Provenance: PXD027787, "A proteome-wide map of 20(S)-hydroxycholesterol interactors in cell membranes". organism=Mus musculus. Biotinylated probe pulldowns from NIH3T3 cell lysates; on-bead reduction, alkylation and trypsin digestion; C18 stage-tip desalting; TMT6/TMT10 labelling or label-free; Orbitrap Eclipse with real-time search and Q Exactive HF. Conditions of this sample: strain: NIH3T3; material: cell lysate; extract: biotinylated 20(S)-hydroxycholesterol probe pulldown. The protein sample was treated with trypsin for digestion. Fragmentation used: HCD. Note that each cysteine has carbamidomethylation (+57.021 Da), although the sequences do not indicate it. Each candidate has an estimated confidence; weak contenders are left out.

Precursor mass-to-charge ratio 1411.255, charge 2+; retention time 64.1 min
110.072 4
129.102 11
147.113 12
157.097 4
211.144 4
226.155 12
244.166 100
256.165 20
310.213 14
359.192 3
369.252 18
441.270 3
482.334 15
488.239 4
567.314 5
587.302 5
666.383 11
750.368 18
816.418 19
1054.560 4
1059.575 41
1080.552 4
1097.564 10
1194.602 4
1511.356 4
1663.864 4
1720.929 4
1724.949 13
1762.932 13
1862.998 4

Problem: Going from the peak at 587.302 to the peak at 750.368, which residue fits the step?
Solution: Taking the difference yields 163.066, in agreement with tyrosine (Y), residue mass 163.063.

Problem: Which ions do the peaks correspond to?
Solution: 147.113 = y1; 244.166 = y2; 359.192 = y3; 488.239 = y4; 587.302 = y5; 750.368 = y6; 1059.575 = y9; 1724.949 = y15; 157.097 = b1; 256.165 = b2; 369.252 = b3; 482.334 = b4; 1097.564 = b9; 1194.602 = b10; 1663.864 = b14; 1762.932 = b15; 226.155 = y2-H2O; 129.102 = a1; 211.144 = int. PL; 310.213 = int. LVP; 441.270 = int. VLLD; 567.314 = int. PLNEL; 666.383 = int. PLNELV; 110.072 = immonium H

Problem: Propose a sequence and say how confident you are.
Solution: [Carbamyl]-IVLLDESFHPLNELVPLVYVEDPK (prob. 85%)

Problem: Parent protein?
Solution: Alpha-2-macroglobulin (A2M, Q7SIH1, Bos taurus), residues 148 to 171.

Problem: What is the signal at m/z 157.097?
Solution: The ion b1 gives the peak at m/z 157.097; it corresponds to the first residue (I), charge 1+.

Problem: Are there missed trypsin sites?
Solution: Missed sites: 0.

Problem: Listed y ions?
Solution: y1, y2, y3, y4, y5, y6, y9 and y15.